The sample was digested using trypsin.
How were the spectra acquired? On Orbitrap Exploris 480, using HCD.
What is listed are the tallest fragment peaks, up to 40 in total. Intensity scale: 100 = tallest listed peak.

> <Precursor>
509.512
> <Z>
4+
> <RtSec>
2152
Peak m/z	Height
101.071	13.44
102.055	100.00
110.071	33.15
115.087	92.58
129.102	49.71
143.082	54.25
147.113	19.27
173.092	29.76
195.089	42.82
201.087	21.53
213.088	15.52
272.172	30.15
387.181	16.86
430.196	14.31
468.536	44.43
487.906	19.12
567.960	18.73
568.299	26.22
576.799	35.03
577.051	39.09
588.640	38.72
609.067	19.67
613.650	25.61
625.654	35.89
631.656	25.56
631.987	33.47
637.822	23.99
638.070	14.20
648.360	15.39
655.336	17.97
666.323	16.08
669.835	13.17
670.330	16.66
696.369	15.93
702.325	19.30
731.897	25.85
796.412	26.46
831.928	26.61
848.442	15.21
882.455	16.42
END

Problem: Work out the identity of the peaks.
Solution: y1 = 147.113, y6 = 648.360, y8 = 848.442, y13 2+ = 696.369, y14 2+ = 731.897, y15 2+ = 796.412, y16 2+ = 831.928, y17 2+ = 882.455, y17 3+ = 588.640, y18 3+ = 631.656, y19 3+ = 655.336, b2 = 143.082, y1-H2O = 129.102, a2 = 115.087, immonium E = 102.055, y18 3+ isotope = 631.987

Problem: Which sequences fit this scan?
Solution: AAETAEAAKN(deam)KTAETAEVTK
Confidence: probable

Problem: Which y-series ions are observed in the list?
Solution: y1, y6, y8, y13, y14, y15, y16, y17, y18 and y19.

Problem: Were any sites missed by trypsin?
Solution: 2, C-terminal to K9 and K11.

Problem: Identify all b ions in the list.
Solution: b2.